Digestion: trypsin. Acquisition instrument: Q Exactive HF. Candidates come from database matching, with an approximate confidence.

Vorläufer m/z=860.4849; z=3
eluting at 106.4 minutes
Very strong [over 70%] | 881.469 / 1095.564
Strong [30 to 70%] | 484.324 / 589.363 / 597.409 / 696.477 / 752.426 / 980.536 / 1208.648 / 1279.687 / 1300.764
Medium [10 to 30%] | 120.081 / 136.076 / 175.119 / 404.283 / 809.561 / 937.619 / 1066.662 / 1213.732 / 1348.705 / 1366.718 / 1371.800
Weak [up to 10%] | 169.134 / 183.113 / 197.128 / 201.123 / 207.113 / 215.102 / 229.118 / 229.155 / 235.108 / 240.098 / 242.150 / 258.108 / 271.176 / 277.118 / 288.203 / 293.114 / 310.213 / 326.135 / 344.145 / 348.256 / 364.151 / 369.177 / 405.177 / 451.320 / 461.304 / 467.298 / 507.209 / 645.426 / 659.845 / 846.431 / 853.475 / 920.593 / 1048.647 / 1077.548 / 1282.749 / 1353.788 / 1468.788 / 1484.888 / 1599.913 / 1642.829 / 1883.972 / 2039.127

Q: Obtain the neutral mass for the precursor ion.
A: Multiplying (m/z − 1.00728) by 3 gives a neutral mass of 2578.433 Da.

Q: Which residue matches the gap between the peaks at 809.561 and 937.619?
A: Subtraction gives 128.058, which matches the residue mass of glutamine (Q) (128.059).

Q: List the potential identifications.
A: [TMTpro]-VGQYEVDLASFEQLVLPVLR
Est. probability: 0.99

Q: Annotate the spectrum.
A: immonium F (120.08), immonium Y (136.08), int PV-CO (169.13), y1+ (175.12), int PV (197.13), int EV-CO (201.12), int SF-CO (207.11), int VD (215.10), int EV (229.12), int SF (235.11), int EQ-H2O (240.10), int QL (242.15), int EQ (258.11), y2-NH3+ (271.18), int FE (277.12), y2+ (288.20), int YE (293.11), int VLP (310.21), int EVD-H2O (326.14), int EVD (344.15), int SFE (364.15), b1+ (404.28), int FEQ (405.18), b2+ (461.30), y4-NH3+ (467.30), y4+ (484.32), int YEVD (507.21), b3+ (589.36), y5+ (597.41), y6+ (696.48), b4+ (752.43), y7+ (809.56), a5+ (853.48), b5+ (881.47), y8-NH3+ (920.59), y8+ (937.62), b6+ (980.54), y9-H2O+ (1048.65), y9+ (1066.66), b7-H2O+ (1077.55), b7+ (1095.56), b8+ (1208.65), y10+ (1213.73), b9+ (1279.69), y11-H2O+ (1282.75), y11+ (1300.76), b10-H2O+ (1348.71), y12-H2O+ (1353.79), b10+ (1366.72), y12+ (1371.80), y13+ (1484.89), y14+ (1599.91), b12+ (1642.83), b14+ (1883.97)

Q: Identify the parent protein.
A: Nucleoside-triphosphatase, cancer-related (Ntpcr, A0A8I6GIM3), residues 139 to 158.

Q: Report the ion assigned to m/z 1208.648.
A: The signal at m/z 1208.648 is annotated b8+: the first 8 residues (VGQYEVDL), charge 1+.

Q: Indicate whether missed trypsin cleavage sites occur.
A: The peptide contains none.

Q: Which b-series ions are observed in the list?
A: b1, b2, b3, b4, b5, b6, b7, b8, b9, b10, b12 and b14.